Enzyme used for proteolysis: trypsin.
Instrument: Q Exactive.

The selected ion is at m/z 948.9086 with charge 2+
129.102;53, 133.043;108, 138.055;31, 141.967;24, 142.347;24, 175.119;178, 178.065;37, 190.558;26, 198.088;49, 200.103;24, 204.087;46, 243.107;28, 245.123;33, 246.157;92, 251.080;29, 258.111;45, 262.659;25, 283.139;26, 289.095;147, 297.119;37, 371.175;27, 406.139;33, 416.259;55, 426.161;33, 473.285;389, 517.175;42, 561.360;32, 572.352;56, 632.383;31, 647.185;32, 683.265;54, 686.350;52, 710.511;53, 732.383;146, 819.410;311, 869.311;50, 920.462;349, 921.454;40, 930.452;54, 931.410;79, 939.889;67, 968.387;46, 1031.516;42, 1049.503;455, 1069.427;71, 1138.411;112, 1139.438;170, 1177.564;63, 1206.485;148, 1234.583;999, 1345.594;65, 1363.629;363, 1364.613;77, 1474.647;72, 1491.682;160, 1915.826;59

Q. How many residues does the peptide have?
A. Its length is 18 residues.

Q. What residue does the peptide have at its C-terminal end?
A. The residue is arginine (R).

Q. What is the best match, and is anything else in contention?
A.
1. SGTC[Carbamidomethyl]QEGQETSC[Carbamidomethyl]VGGIAR [99%]

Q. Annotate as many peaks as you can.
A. y1+ (175.119) | y2+ (246.157) | y4+ (416.259) | y5+ (473.285) | y6+ (572.352) | y7+ (732.383) | y8+ (819.410) | y9+ (920.462) | y10+ (1049.503) | y11+ (1177.564) | y12+ (1234.583) | y13+ (1363.629) | y14+ (1491.682) | b4+ (406.139) | y14-NH3+ (1474.647) | b5-NH3+ (517.175) | int C[Carbamidomethyl]Q (289.095) | immonium C(cam) (133.043)

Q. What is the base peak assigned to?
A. m/z 1234.583: y12+, the last 12 residues (GQETSCVGGIAR), charge 1+.

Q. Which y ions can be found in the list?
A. y1, y2, y4, y5, y6, y7, y8, y9, y10, y11, y12, y13 and y14.